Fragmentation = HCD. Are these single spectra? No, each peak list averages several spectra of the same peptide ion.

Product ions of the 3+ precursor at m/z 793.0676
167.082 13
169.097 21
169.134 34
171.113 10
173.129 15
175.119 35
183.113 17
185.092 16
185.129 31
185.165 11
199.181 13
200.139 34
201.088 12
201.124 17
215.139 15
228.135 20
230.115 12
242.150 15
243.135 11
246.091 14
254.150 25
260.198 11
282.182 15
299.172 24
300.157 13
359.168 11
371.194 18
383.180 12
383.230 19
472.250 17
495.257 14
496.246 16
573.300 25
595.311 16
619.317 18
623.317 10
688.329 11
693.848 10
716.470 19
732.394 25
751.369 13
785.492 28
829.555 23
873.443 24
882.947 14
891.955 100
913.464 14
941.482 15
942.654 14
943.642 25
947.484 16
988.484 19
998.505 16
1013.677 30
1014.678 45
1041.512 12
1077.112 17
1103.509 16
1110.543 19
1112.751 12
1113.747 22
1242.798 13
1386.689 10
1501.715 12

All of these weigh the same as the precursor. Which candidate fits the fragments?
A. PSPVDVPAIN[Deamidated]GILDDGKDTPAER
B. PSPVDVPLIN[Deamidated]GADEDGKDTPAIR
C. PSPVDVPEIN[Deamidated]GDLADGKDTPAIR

Select A (PSPVDVPAIN[Deamidated]GILDDGKDTPAER).

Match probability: 99%
Interpreted peaks: y_17 2+ 891.955, y_1 175.119, y_5 573.300, a_3 254.150, y_8 873.443, y_9 988.484, y_4 472.250, b_6 595.311, b_2 185.092, y_10 1103.509, b_5 496.246, PAI internal 282.182, y_18 2+ 941.482, y_17-H2O 2+ 882.947, b_2-H2O 167.082, y_14 2+ 751.369, AIN[Deamidated] internal 300.157, y_14 1501.715, y_6 688.329, y_13 1386.689, y_13 2+ 693.848